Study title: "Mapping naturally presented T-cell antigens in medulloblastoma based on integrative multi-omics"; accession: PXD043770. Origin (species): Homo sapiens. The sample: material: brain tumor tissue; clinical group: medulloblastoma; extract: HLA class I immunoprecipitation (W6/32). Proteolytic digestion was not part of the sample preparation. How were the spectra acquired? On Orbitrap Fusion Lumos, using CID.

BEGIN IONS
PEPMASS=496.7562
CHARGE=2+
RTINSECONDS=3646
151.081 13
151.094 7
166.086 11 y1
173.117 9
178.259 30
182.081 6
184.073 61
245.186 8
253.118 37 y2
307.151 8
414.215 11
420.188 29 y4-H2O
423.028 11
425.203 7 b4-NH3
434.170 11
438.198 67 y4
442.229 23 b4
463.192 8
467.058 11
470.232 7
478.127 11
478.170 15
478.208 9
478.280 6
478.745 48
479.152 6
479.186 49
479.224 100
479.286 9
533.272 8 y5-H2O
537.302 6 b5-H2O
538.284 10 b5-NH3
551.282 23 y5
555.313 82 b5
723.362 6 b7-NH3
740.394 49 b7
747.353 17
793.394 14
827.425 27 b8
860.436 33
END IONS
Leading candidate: QEALIGQSF
How sure: 99%
Competing matches: none in contention
Modified residues: none
Molecular formula: C44H69N11O15
Monoisotopic mass: 991.4975 Da
Explained intensity: 43%
Source protein: Protein DOP1B (DOP1B, Q9Y3R5)
Residues: 1286-1294
Organism: Homo sapiens
Order not shown by the fragments: Q1-L4, G6-Q7